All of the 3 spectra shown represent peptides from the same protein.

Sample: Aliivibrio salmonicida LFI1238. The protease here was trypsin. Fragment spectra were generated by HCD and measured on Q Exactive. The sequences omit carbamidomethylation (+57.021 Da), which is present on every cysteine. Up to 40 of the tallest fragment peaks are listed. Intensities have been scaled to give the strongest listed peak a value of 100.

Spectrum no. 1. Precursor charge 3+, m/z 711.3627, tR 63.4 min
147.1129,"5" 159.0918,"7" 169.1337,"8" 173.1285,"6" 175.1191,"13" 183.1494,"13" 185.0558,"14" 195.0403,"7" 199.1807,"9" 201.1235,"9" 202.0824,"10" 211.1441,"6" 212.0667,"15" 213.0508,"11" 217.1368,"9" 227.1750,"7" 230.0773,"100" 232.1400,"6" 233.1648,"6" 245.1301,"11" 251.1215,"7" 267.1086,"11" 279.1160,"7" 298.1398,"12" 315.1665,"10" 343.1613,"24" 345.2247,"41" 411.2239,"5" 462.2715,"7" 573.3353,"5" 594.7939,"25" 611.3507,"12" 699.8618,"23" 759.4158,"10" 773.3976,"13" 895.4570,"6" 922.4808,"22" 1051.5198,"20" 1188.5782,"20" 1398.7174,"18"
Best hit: DNILMFPIHEYWLDIGR, probability 99%
Fragment matches:
y1	175.12
y2	232.14
y3	345.22
y5	573.34
y6	759.42
y7	922.48
y8	1051.52
y9	1188.58
y9++	594.79
y11	1398.72
y11++	699.86
y12++	773.40
y14++	895.46
b2	230.08
b3	343.16
b2-H2O	212.07
b2-NH3	213.05
a2	202.08
a3	315.17
PI-CO internal	183.15
IL-CO internal	199.18
PI internal	211.14
LM-CO internal	217.14
IL internal	227.18
LM internal	245.13
MF-CO internal	251.12
HE internal	267.11
MF internal	279.12
imm(W)	159.09

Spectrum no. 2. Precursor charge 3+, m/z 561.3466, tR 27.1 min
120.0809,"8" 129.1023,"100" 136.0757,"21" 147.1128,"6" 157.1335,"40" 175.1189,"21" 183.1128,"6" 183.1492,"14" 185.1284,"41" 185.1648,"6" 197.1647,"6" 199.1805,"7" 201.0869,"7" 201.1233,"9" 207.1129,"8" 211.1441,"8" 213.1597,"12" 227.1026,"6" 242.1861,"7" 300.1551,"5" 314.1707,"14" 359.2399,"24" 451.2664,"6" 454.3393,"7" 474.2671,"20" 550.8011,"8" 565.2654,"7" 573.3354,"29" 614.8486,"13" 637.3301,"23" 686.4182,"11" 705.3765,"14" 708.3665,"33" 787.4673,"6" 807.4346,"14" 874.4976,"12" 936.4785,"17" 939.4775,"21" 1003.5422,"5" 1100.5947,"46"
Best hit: KVLIKPESTIVDALR, probability 99%
Fragment matches:
y1	175.12
y3	359.24
y4	474.27
y5	573.34
y6	686.42
y7	787.47
y8	874.50
y9	1003.54
y10	1100.59
y10++	550.80
y11++	614.85
b4	454.34
b2-NH3	211.14
DAL internal	300.16
Likely interfering peptide: LAEVAGEYLR, charge 2, m/z 560.80; its peaks: b2 185.13, b3 314.17, y3 451.27, y5 637.33, y6 708.37, y7 807.43, y8 936.48

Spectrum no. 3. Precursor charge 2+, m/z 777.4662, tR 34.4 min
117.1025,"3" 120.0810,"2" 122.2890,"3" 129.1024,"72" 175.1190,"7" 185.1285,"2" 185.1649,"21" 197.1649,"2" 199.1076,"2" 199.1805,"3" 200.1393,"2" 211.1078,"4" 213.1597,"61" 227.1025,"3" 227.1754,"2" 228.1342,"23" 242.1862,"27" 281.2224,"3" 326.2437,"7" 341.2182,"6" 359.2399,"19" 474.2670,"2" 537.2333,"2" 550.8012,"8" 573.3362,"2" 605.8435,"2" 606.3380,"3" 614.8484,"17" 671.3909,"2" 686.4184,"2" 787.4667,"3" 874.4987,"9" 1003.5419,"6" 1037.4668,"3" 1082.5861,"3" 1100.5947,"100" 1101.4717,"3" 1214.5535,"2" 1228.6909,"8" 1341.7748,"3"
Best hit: VLIKPESTIVDALR, probability 99%
Fragment matches:
y1	175.12
y3	359.24
y4	474.27
y5	573.34
y6	686.42
y7	787.47
y8	874.50
y9	1003.54
y10	1100.59
y10++	550.80
y11	1228.69
y11++	614.85
y12	1341.77
y12++	671.39
b2	213.16
b3	326.24
y10-H2O	1082.59
y11-H2O++	605.84
y11-NH3++	606.34
a2	185.16
AL internal	185.13
PE-CO internal	199.11
LI-CO internal	199.18
PE internal	227.10
LI internal	227.18
IK internal	242.19
Likely interfering peptide: VQIIGGTWYGGEM[Oxidation]K, charge 2, m/z 777.88; its peaks: b2 228.13, b3 341.22, y5 537.23, y10 1101.47, y11 1214.55

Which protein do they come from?
Nucleotidyl transferase (VSAL_I0167, B6EPC4).

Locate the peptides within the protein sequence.
KVLIKPESTIVDALR (7-21), VLIKPESTIVDALR (8-21), DNILMFPIHEYWLDIGR (319-335).

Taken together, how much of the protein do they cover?
32 of the 352 residues, or 9%.